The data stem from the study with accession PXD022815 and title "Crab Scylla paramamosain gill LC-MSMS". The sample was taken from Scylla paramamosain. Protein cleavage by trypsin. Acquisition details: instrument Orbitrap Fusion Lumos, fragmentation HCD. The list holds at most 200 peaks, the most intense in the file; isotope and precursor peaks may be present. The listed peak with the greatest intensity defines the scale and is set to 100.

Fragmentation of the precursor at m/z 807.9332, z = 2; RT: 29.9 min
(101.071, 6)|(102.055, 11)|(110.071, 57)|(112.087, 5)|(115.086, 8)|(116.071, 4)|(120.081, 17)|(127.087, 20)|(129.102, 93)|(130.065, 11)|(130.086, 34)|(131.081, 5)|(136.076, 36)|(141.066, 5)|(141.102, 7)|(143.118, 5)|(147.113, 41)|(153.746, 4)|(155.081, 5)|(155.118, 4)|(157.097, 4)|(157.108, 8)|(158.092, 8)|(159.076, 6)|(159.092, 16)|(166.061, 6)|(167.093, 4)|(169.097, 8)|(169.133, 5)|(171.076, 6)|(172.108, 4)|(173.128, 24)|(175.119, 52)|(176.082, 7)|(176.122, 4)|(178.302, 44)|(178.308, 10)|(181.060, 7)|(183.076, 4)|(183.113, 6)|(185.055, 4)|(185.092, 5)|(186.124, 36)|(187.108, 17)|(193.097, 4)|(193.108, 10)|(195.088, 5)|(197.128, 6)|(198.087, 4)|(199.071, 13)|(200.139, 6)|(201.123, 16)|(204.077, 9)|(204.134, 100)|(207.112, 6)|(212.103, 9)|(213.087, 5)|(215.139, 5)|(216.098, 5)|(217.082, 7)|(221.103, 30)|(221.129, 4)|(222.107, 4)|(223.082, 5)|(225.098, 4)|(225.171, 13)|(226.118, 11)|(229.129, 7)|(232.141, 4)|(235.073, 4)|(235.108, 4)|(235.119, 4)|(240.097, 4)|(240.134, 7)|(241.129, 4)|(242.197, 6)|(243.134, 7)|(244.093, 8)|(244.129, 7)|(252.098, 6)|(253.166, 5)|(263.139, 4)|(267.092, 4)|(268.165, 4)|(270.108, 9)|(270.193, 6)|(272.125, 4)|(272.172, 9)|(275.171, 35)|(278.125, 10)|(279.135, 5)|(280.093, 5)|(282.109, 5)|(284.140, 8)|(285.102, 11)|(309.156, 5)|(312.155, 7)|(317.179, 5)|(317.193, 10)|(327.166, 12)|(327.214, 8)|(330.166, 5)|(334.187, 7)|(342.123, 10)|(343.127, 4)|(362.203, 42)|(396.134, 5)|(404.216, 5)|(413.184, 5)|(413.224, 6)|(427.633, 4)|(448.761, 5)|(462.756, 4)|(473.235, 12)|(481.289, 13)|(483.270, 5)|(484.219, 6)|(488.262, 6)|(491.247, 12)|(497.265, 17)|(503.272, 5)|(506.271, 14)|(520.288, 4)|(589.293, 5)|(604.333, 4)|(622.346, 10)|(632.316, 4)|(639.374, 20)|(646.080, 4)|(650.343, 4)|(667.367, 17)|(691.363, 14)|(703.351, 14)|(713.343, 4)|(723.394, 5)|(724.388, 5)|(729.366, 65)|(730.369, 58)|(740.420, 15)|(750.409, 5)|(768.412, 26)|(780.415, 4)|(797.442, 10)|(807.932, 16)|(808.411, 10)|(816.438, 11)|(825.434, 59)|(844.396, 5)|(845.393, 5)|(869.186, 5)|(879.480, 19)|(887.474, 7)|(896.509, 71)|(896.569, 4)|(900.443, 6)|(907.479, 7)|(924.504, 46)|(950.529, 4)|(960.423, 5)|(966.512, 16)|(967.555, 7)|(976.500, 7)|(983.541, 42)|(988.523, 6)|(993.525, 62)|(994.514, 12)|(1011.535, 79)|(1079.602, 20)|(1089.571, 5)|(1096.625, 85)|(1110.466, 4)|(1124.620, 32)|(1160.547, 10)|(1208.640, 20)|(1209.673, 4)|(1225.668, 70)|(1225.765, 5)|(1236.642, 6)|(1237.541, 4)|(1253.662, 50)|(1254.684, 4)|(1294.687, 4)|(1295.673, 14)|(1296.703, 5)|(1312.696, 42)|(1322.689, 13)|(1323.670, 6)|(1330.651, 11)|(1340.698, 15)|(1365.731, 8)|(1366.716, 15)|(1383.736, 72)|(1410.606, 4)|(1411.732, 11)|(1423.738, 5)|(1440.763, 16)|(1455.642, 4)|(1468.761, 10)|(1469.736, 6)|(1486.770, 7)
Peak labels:
y1 +K: 147.113
y2 +G: 204.134
y3 +A: 275.171
y4 +S: 362.203
y5 +E: 491.247
y6 +I: 604.333
y7 +S: 691.363
b2 +RL: 270.193
b3 +G: 327.214
b5 +PG: 481.289
b6 +W: 667.367
b7 +T: 768.412
b8 +G: 825.434
b8 2+: 413.224
b9 +V: 924.504
b9 2+: 462.756
b10 +S: 1011.535
b10 2+: 506.271
b11 +I: 1124.620
b12 +E: 1253.662
b13 +S: 1340.698
b14 +A: 1411.732
b15 +G: 1468.761
y1-H2O: 129.102
y1-NH3: 130.086
y2-H2O: 186.124
y2-NH3: 187.108
y5-H2O: 473.235
b2-NH3: 253.166
b6-NH3: 650.343
b7-H2O: 750.409
b8-H2O 2+: 404.216
b9-NH3: 907.479
b10-H2O: 993.525
b10-NH3: 994.514
b10-H2O 2+: 497.265
b12-NH3: 1236.642
b13-H2O: 1322.689
b13-NH3: 1323.670
a2: 242.197
a6: 639.374
a7: 740.420
a8: 797.442
a9: 896.509
a10: 983.541
a11: 1096.625
a12: 1225.668
a13: 1312.696
a14: 1383.736
a15: 1440.763
p 2+: 807.932
internal SAG-H2O: 198.087
internal GPG: 212.103
internal SAG: 216.098
internal GVS-H2O: 226.118
internal GVS: 244.129
internal LGP: 268.165
internal SIE-H2O: 312.155
internal SIE: 330.166
Imm-E: 102.055
Imm-R-NH3: 112.087
Imm-W: 159.092
Putative IDs:
1. RLGPGWTGVSIESAGK (0.99)
Mods: none; Elemental formula: C71H115N21O22; Calculated monoisotopic mass: 1613.8526 Da; Intensity explained: 55%; Protein: DnaJ homolog subfamily C member 10 (O3P69_013691, A0AAW0SR35); Protein positions: 144-159; Species: Scylla paramamosain